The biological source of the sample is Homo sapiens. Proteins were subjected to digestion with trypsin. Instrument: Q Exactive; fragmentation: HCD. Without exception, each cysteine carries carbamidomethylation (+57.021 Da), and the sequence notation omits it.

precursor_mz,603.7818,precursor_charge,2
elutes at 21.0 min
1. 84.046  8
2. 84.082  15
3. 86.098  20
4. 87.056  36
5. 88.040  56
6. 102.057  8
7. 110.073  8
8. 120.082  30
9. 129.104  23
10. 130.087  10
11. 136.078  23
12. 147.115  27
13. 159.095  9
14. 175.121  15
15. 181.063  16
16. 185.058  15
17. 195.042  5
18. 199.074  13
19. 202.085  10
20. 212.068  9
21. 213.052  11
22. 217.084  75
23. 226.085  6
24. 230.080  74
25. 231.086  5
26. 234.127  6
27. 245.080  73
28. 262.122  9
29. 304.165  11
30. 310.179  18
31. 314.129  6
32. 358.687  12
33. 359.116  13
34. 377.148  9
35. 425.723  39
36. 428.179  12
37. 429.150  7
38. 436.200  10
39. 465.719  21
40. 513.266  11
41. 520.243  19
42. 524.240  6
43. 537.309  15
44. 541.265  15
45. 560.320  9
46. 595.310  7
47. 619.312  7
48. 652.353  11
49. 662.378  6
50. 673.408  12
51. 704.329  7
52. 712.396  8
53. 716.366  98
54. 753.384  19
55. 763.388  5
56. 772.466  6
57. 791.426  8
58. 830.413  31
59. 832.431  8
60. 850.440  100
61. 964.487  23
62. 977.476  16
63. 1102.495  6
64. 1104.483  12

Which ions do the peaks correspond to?
84.046 is imm(E-H2O) | 87.056 is imm(N) | 88.040 is a1+ | 102.057 is imm(E) | 120.082 is imm(F) | 175.121 is y1+ | 202.085 is a2+ | 212.068 is b2-H2O+ | 213.052 is b2-NH3+ | 230.080 is b2+ | 231.086 is b2+ 13C | 304.165 is y2+ | 358.687 is y6++ | 377.148 is b3+ | 520.243 is y4+ | 619.312 is y5+ | 716.366 is y6+ | 830.413 is y7+ | 977.476 is y8+

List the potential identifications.
DNFNPVSEER (confidence 0.99)

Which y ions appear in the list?
y1, y2, y4, y5, y6, y7 and y8.